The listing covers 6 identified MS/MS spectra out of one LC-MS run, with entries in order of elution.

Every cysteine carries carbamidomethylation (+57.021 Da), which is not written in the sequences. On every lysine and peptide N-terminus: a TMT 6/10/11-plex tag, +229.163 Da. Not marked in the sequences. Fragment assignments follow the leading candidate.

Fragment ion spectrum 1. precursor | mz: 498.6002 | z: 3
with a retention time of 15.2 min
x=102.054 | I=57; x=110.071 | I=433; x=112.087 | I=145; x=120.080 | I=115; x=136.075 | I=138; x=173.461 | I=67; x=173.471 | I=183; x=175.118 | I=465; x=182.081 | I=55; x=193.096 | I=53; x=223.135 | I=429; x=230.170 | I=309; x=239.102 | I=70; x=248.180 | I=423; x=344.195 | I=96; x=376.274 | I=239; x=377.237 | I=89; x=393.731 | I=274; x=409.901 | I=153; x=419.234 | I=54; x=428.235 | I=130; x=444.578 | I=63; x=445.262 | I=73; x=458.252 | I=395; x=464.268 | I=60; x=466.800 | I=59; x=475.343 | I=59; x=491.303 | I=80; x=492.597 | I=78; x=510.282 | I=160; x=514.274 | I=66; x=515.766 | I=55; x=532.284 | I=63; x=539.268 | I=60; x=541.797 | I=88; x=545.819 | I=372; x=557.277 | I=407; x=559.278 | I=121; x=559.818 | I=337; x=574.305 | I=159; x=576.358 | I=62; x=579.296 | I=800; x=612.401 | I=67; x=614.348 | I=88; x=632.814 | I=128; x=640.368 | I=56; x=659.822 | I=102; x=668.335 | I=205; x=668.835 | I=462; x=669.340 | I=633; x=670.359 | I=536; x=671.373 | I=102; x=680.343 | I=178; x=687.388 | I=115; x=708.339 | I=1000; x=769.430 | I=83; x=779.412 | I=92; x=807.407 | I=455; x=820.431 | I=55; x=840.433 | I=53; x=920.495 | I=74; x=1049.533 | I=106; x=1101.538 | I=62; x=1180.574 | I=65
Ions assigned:
175.12,y1 +R
445.26,y3 +NR
223.14,y3^2
574.31,y4 +E
687.39,y5 +I
344.20,y5^2
393.73,y6^2 +V
458.25,y7^2 +E
515.77,y8^2 +D
559.28,y9^2 +S
377.24,b1 +F
464.27,b2 +S
579.30,b3 +D
708.34,b4 +E
807.41,b5 +V
920.50,b6 +I
1049.53,b7 +E
428.24,y3-NH3
557.28,y4-NH3
670.36,y5-NH3
769.43,y6-NH3
680.34,a4
779.41,a5
492.60,parent-H2O^3
102.05,immonium E
112.09,immonium R-NH3
120.08,immonium F
230.17,cleaved tag
Best match: FSDEVIENRR, 99%
Intensity explained: 56%

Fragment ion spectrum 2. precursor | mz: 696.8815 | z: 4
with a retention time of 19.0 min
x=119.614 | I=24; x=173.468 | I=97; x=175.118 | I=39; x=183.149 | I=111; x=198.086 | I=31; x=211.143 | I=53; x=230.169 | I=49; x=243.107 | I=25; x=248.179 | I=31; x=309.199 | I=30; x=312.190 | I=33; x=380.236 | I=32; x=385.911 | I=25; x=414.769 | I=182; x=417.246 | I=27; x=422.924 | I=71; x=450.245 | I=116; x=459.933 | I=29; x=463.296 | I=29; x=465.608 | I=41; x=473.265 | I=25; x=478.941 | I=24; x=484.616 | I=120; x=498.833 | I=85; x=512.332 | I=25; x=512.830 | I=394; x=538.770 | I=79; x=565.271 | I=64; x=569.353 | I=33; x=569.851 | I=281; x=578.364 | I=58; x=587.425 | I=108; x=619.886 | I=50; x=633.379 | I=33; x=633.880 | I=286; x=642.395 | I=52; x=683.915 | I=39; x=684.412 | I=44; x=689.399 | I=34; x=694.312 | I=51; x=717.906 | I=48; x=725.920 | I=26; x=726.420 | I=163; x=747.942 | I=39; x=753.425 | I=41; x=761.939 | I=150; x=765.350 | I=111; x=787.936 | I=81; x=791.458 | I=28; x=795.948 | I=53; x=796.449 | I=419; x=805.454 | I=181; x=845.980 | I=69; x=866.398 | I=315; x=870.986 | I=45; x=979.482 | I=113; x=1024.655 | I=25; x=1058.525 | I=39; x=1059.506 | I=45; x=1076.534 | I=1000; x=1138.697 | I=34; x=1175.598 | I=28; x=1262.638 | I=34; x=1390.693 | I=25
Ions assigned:
175.12,y1 +R
450.25,y3 +FQ
565.27,y4 +D
694.31,y5 +E
765.35,y6 +A
866.40,y7 +T
979.48,y8 +L
1076.53,y9 +P
538.77,y9^2
1175.60,y10 +V
1262.64,y11 +S
1390.69,y13 +GA
587.43,b1 +K
414.77,b4^2 +PSG
463.30,b5^2 +P
1024.66,b6 +V
512.83,b6^2
1138.70,b7 +N
569.85,b7^2
633.88,b8^2 +Q
726.42,b10^2 +QG
761.94,b11^2 +A
805.45,b12^2 +S
1058.53,y9-H2O
1059.51,y9-NH3
689.40,b9-NH3^2
717.91,b10-NH3^2
753.43,b11-NH3^2
796.45,b12-H2O^2
845.98,b13-H2O^2
183.15,int. PL-CO
211.14,int. PL
243.11,int. NQ
312.19,int. PLT
230.17,cleaved tag
Best match: KPSGPVNQQGASVPLTAEDFQR, 99%
Intensity explained: 79%

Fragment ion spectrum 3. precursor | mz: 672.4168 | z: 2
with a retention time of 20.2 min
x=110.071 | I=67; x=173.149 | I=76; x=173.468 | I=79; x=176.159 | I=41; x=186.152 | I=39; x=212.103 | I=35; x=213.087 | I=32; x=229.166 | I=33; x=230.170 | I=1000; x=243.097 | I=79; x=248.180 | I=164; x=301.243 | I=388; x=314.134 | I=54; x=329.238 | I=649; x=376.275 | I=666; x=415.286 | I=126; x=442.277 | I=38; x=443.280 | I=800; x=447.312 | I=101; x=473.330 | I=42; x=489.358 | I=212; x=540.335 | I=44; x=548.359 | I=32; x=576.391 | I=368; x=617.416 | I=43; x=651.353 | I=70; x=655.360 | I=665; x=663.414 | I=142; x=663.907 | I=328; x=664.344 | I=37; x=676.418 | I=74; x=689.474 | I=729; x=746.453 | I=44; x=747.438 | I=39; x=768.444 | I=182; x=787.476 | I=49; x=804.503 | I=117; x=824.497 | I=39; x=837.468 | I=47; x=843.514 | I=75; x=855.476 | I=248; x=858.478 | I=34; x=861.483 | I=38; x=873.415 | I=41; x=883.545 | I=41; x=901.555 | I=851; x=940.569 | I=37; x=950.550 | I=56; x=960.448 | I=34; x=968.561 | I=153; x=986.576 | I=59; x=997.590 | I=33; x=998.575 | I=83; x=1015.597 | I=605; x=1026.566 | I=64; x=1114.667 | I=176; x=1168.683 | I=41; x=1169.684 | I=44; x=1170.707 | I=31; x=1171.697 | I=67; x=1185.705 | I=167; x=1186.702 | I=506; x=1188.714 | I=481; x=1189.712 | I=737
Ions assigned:
376.28,y1 +K
489.36,y2 +I
576.39,y3 +S
689.47,y4 +L
804.50,y5 +D
901.56,y6 +P
1015.60,y7 +N
329.24,b1 +V
443.28,b2 +N
540.34,b3 +P
655.36,b4 +D
768.44,b5 +L
855.48,b6 +S
968.56,b7 +I
787.48,y5-NH3
883.55,y6-H2O
442.28,y6-H2O^2
997.59,y7-H2O
998.58,y7-NH3
837.47,b6-H2O
950.55,b7-H2O
301.24,a1
415.29,a2
940.57,a7
663.41,parent-H2O^2
663.91,parent-NH3^2
212.10,int. NP
213.09,int. PD
230.17,cleaved tag
Best match: VNPDLSIK, 99%
Intensity explained: 70%

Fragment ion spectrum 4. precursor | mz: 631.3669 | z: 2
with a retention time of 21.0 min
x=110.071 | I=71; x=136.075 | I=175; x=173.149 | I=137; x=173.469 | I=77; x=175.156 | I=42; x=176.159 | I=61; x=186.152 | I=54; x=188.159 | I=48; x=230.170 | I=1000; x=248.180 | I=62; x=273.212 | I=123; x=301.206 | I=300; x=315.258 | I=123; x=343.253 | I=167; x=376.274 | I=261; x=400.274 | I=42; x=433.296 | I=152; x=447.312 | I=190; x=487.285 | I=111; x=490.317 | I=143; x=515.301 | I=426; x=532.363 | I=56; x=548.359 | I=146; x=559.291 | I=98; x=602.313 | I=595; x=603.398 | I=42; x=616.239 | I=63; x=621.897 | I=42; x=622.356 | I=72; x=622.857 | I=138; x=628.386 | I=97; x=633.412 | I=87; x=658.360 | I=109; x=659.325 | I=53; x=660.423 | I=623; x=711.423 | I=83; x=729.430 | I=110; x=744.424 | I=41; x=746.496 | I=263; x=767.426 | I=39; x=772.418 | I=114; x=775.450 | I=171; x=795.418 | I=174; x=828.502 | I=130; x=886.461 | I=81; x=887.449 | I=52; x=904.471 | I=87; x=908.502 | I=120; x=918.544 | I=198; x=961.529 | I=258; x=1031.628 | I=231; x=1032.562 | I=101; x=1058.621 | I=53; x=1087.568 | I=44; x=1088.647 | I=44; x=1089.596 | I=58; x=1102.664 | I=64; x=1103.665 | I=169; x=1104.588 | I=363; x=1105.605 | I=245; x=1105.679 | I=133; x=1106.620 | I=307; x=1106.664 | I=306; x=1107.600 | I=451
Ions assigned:
376.27,y1 +K
490.32,y2 +N
603.40,y3 +L
660.42,y4 +G
775.45,y5 +D
961.53,y6 +W
301.21,b1 +A
487.29,b2 +W
602.31,b3 +D
772.42,b5 +GL
886.46,b6 +N
273.21,a1
744.42,a5
622.36,parent-H2O^2
622.86,parent-NH3^2
230.17,cleaved tag
Best match: AWDGLNK, 99%
Intensity explained: 39%

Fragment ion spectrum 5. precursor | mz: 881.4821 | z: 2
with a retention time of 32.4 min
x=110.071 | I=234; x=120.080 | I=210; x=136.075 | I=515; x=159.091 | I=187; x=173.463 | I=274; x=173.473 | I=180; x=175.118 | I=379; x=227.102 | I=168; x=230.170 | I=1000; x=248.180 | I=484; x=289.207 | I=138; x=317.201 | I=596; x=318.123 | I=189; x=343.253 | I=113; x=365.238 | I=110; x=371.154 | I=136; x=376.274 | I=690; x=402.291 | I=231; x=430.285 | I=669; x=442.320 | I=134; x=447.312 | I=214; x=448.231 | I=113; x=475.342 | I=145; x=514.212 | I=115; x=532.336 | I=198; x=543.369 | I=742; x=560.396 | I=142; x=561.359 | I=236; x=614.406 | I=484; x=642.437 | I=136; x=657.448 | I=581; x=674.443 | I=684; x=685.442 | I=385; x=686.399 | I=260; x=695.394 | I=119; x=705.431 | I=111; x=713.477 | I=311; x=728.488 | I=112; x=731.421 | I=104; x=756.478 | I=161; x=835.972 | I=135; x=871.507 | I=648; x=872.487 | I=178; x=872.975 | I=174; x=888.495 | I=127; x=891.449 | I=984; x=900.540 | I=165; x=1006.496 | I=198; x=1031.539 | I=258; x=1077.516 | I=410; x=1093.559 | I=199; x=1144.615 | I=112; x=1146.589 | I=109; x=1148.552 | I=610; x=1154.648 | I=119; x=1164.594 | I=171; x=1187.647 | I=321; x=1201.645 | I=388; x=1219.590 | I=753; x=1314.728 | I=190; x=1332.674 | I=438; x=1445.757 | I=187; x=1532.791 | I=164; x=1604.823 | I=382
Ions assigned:
175.12,y1 +R
448.23,y3 +IC
731.42,y6 +LGI
891.45,y7 +C
1077.52,y9 +AD
1148.55,y10 +A
1219.59,y11 +A
1332.67,y12 +L
1445.76,y13 +L
317.20,b1 +S
430.29,b2 +L
543.37,b3 +L
614.41,b4 +A
685.44,b5 +A
756.48,b6 +A
871.51,b7 +D
1031.54,b8 +C
1144.62,b9 +L
1201.65,b10 +G
1314.73,b11 +I
318.12,y2-NH3
289.21,a1
402.29,a2
657.45,a5
728.49,a6
230.17,cleaved tag
Best match: SLLAAADCLGIICR, 99%
Intensity explained: 56%

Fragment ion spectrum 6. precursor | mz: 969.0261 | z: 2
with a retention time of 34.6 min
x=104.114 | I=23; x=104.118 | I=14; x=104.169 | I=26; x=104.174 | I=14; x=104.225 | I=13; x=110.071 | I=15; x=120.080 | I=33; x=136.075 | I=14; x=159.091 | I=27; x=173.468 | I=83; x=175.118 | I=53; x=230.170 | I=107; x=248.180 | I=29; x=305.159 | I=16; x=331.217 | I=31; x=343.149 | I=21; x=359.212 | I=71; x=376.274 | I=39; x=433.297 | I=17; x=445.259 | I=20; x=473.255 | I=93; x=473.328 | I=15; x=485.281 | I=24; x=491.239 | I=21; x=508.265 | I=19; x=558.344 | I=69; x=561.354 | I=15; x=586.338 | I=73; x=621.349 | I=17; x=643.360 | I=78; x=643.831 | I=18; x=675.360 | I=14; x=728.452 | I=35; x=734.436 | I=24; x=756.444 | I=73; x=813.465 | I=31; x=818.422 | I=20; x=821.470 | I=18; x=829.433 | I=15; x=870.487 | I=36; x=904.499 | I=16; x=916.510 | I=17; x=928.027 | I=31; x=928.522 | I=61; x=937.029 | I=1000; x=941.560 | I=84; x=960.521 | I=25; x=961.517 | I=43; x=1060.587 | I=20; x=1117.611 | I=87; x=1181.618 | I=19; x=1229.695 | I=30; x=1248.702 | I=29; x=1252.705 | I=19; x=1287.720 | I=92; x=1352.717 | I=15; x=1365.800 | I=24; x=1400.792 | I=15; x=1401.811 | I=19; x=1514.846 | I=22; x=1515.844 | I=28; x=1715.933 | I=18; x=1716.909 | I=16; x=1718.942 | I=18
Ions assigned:
175.12,y1 +R
508.27,y3 +WF
621.35,y4 +L
734.44,y5 +L
821.47,y6 +S
1181.62,y10
359.21,b1 +E
473.26,b2 +N
586.34,b3 +I
643.36,b4 +G
756.44,b5 +I
813.47,b6 +G
870.49,b7 +G
305.16,y2-NH3
491.24,y3-NH3
904.50,y7-CH4SO
1060.59,y9-CH4SO
1117.61,y10-CH4SO
1287.72,y12-CH4SO
1514.85,y14-CH4SO
1252.71,b11-CH4SO
331.22,a1
445.26,a2
558.34,a3
728.45,a5
937.03,parent-CH4SO^2
960.52,parent-NH3^2
120.08,immonium F
159.09,immonium W
230.17,cleaved tag
1515.84,y14-CH4SO iso1
Best match: ENIGIGGVM(+15.99)SLLWFR, 99%
Intensity explained: 73%

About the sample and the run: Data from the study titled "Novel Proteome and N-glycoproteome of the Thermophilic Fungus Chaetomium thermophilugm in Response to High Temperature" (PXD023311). The specimen is from Thermochaetoides thermophila. The sample: strain: CGMCC 3.17990; material: mycelium; medium: CCM medium; time: 3 days growth; temperature: 30, 50 and 55 °C mixed in one TMT set; fraction: 9. The digest was prepared with trypsin. The fragmentation method was HCD, and the measurements were made on Q Exactive Plus.